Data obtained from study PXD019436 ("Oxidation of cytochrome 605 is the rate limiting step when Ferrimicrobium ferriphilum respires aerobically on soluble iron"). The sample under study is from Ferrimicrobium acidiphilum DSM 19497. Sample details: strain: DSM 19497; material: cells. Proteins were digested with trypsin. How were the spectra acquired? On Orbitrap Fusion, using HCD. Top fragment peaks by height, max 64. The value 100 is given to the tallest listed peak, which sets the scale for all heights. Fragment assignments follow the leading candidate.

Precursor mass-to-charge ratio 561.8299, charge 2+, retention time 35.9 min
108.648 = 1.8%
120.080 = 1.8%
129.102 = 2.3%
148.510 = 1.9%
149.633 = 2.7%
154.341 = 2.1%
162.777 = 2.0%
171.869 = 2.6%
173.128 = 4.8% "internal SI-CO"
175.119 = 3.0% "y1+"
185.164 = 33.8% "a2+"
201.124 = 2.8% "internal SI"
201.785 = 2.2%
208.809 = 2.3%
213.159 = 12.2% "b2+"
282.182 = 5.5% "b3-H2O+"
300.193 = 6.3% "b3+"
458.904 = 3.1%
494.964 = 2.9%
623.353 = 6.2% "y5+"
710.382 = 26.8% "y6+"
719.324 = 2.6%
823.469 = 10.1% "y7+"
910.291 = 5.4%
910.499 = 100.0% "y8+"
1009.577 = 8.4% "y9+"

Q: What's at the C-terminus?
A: It is arginine (R).

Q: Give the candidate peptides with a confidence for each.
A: IVSISSYVVR
Confidence: firm

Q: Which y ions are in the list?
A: y1, y5, y6, y7, y8 and y9.

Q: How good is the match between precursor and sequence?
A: That is an error of +0.7 ppm, since the calculated m/z is 561.8295.

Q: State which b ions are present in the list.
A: b2 and b3.